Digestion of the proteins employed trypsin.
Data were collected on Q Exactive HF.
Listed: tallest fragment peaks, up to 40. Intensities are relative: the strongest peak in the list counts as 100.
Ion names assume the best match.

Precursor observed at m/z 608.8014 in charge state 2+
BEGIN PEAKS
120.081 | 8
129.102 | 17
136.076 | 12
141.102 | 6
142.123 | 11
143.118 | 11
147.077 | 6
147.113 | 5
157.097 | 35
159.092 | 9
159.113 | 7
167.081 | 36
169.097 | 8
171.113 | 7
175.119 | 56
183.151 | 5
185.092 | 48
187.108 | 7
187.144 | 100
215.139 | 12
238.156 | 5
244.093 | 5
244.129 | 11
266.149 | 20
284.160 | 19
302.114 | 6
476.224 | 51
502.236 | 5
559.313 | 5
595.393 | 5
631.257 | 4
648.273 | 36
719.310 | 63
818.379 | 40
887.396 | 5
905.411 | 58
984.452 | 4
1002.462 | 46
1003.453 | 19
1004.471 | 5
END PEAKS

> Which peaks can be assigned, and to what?
| m/z | ion |
|---|---|
| 187.144 | a2+ |
| 719.310 | y6+ |
| 905.411 | y8+ |
| 175.119 | y1+ |
| 476.224 | y3+ |
| 185.092 | int PS |
| 1002.462 | y9+ |
| 818.379 | y7+ |
| 167.081 | int PS-H2O |
| 648.273 | y5+ |
| 157.097 | int PS-CO |
| 266.149 | int PSV-H2O |
| 284.160 | int PSV |
| 215.139 | b2+ |
| 143.118 | int VA-CO |
| 159.092 | imm(W) |
| 169.097 | int SV-H2O |
| 159.113 | int SV-CO |
| 171.113 | int VA |
| 187.108 | int SV |
| 302.114 | int DW |
| 244.093 | int AGD |
| 887.396 | y8-H2O+ |
| 984.452 | y9-H2O+ |

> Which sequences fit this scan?
TIPSVAGDWDR
Estimated confidence: confident, 99%
Alternative assignments: n/a

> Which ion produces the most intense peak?
For m/z 187.144, the assignment is a2+: the first 2 residues (TI), charge 1+, minus CO.

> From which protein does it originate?
Dipeptidyl-peptidase 5 (AFUA_2G09030, P0C959, Aspergillus fumigatus), residues 329 to 339 (other genes whose proteins hold it: 3).

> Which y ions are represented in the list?
y1, y3, y5, y6, y7, y8 and y9.